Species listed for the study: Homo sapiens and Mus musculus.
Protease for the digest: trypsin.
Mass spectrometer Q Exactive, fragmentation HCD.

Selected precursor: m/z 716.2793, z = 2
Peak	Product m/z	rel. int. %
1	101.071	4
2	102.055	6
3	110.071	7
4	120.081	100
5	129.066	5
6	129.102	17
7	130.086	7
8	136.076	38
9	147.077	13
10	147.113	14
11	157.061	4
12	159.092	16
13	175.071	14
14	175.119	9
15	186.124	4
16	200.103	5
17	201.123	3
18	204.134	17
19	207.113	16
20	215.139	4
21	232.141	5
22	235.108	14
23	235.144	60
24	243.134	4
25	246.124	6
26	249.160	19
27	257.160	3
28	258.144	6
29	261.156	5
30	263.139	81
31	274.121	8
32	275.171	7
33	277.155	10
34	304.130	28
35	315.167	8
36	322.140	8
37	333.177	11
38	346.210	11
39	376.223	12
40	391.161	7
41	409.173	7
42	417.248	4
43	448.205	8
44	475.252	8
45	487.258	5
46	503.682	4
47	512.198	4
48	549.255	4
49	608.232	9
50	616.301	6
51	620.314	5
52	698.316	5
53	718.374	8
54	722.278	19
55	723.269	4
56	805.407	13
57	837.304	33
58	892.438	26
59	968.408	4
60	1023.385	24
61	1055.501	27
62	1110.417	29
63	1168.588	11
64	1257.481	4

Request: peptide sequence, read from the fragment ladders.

The precursor m/z of 716.2793 at charge 2+ translates to a neutral mass of 1430.544 Da.

The y ladder begins at 19.018 (water plus a proton) and is read from the C-terminus:
y1 147.113: +128.095 = K
y2 204.134: +57.021 = G
y3 333.177: +129.043 = E
y4 448.205: +115.028 = D
y5 608.232: +160.027 = C(+57.02)
y6 722.278: +114.046 = N
y7 837.304: +115.026 = D
y8 1023.385: +186.081 = W
y9 1110.417: +87.032 = S
y10 1257.481: +147.064 = F
Delta (MH+ - last y): 174.07 = possibly S + S

b-ion ladder, read starting at the N-terminus, from a single proton (1.007):
b2 175.071: +174.064 = possibly S + S
b3 322.140: +147.069 = F
b4 409.173: +87.033 = S

The steps fix [gap 174.064]FSWDNC[Carbamidomethyl]DEGK, where a mass stands for residues that they leave open.

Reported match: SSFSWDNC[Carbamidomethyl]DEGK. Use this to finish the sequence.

174.064 = SS (calculated 174.064)
Whole peptide: calculated 1430.541 Da, measured 1430.544.

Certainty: 0.99
Interpreted peaks:
147.113 y1
204.134 y2
333.177 y3
448.205 y4
608.232 y5
722.278 y6
837.304 y7
1023.385 y8
512.198 y8++
1110.417 y9
1257.481 y10
175.071 b2
322.140 b3
409.173 b4
129.102 y1-H2O
130.086 y1-NH3
186.124 y2-H2O
315.167 y3-H2O
503.682 y8-NH3++
157.061 b2-H2O
304.130 b3-H2O
391.161 b4-H2O
147.077 a2
207.113 SF-CO internal
235.108 SF internal
246.124 SW-CO internal
274.121 SW internal
102.055 imm. E
120.081 imm. F
159.092 imm. W